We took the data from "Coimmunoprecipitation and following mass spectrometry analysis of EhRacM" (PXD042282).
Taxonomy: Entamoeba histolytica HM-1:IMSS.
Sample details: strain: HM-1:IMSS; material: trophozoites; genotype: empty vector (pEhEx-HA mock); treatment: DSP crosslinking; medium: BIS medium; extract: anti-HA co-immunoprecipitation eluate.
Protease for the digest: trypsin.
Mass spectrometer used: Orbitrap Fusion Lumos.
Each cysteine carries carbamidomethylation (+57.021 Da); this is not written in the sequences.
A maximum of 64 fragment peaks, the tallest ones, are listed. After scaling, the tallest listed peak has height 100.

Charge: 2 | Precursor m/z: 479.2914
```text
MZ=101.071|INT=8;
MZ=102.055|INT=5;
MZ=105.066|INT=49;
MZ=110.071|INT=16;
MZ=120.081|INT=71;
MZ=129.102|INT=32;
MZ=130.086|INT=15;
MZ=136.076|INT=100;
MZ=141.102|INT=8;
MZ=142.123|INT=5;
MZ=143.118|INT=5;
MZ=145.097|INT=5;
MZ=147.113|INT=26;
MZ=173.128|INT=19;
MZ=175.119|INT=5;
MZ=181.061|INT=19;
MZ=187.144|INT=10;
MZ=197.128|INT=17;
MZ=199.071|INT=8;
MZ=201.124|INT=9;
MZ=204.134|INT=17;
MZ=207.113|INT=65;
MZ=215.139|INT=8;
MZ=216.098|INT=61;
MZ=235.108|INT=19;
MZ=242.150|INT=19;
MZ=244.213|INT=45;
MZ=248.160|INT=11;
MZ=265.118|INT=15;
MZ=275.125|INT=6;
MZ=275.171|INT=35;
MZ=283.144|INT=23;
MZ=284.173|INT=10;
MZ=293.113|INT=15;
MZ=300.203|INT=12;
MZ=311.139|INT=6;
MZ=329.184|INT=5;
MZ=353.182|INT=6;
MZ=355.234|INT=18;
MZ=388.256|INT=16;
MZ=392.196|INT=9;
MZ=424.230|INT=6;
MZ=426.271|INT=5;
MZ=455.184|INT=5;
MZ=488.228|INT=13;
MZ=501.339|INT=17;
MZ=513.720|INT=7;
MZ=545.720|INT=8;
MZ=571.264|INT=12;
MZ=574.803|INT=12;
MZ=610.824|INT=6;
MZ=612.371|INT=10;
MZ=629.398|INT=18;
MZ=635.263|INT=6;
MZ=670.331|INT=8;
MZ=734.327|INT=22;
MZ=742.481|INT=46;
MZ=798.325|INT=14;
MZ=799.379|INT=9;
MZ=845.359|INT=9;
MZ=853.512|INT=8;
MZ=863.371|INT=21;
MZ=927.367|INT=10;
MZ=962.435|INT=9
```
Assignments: 101.071 (imm. Q), 129.102 (y1-H2O), 130.086 (y1-NH3), 147.113 (y1), 199.071 (b2-NH3), 204.134 (y2), 216.098 (b2), 242.150 (internal-IAG), 275.171 (y3), 329.184 (b3), 355.234 (internal-LQL), 388.256 (y4), 426.271 (internal-QLIA), 501.339 (y5), 612.371 (y6-NH3), 629.398 (y6), 742.481 (y7), 853.512 (y8-NH3)
Possible sequences:
1. SQLQLIAGK - high, 99%
Chemical formula: C42H76N12O13
Theoretical neutral mass: 956.5655 Da
Explained intensity: 32%
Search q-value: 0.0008
Protein match: Uncharacterized protein (EHI_188850, C4M2V2)
Location: 116-124
Order taken from the database: S1-Q2
Probable second peptide in the scan: ISFYEYM[+15.9949]GM[+15.9949]HK/3 at m/z 479.88, with 201.124 (b2), 284.173 (y2), 488.228 (y4), 635.263 (y5), 798.325 (y6), 927.367 (y7)